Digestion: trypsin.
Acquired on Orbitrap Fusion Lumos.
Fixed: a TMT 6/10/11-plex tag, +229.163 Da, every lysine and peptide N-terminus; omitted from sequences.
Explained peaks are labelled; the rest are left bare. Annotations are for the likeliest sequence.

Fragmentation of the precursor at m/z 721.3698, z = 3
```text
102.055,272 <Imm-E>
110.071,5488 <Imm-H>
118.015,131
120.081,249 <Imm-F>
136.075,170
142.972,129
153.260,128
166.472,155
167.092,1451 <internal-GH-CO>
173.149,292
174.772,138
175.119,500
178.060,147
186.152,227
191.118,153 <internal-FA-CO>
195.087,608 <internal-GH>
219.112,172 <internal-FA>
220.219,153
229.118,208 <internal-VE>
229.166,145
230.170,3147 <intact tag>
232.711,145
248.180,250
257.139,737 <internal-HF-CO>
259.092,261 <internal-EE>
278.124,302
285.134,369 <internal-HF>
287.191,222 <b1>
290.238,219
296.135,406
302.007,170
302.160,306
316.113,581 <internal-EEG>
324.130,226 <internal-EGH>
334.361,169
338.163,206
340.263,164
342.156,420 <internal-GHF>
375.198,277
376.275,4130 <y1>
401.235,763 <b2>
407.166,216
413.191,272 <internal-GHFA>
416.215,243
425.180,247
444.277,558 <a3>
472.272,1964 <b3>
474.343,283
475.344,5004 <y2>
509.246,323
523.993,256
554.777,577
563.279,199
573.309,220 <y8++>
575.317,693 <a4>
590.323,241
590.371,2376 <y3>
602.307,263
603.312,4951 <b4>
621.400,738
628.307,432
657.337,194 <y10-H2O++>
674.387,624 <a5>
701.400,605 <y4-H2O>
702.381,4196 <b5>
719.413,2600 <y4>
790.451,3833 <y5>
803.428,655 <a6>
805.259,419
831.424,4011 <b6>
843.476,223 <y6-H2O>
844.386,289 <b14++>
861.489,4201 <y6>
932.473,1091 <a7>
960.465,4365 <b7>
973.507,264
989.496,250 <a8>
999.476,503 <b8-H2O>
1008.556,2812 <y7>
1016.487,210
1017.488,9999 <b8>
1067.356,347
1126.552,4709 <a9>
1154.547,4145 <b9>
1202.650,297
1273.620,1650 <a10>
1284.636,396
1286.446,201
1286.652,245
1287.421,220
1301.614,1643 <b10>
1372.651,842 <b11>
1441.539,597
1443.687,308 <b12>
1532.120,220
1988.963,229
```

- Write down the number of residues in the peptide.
  16 amino acid residues.

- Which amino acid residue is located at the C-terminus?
  K (lysine).

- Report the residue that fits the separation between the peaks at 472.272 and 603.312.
  The peaks are 131.040 apart, matching methionine (M) with residue mass 131.040.

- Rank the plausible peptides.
  GNAMVEEGHFAAEDVK
P(correct): 0.99

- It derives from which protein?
  Spectrin alpha chain, non-erythrocytic 1 (SPTAN1, A0A8I3Q1F4), residues 847 to 862 (shared; other genes: 7).

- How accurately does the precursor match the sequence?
  Using the theoretical m/z of 721.3699, one obtains an error of -0.2 ppm.